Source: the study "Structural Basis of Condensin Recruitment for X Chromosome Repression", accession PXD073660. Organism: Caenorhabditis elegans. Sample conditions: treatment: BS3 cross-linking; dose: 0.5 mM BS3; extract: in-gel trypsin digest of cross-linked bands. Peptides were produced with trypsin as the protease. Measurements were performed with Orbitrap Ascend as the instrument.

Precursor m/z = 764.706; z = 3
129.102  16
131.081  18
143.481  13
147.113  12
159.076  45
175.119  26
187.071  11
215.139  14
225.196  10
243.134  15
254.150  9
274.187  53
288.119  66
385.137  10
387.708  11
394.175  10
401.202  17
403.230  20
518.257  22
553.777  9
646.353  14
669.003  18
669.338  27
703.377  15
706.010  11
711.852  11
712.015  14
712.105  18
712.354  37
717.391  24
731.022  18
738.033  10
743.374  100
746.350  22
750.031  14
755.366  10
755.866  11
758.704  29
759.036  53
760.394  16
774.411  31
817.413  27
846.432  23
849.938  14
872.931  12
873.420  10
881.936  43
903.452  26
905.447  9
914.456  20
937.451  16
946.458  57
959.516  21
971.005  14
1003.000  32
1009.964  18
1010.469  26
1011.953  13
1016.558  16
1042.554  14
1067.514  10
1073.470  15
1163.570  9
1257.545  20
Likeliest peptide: TGELEENK[+57.0215]DIM[+15.9949]LEAKDEVR - toss-up; alternatively TGELEENKD[+57.0215]IM[+15.9949]LEAKDEVR - long shot
Identified fragments, taking the likeliest candidate: {"a2": 131.08, "b2": 159.08, "y1": 175.12, "int. GE": 187.07, "int. EL-CO": 215.14, "int. EL": 243.13, "y2": 274.19, "b3": 288.12, "b4": 401.20, "y3": 403.23, "y4": 518.26, "y9++": 553.78, "y5": 646.35, "y16+++": 669.00, "y16+++ M+1": 669.34, "y17+++": 712.02, "y6": 717.39, "y18+++": 731.02, "precursor-CH4SO+++": 743.37, "precursor-H2O+++": 758.70, "precursor-NH3+++": 759.04, "y12++": 760.39, "y13++": 817.41, "y7": 846.43, "y14-CH4SO++": 849.94, "y14-H2O++": 872.93, "y14-NH3++": 873.42, "y14++": 881.94, "y15-CH4SO++": 914.46, "y15-H2O++": 937.45, "y15++": 946.46, "y8": 959.52, "y16-CH4SO++": 971.01, "y16++": 1003.00, "b17++": 1009.96, "b17++ M+1": 1010.47, "y9-CH4SO": 1042.55, "y17++": 1067.51, "b9": 1073.47}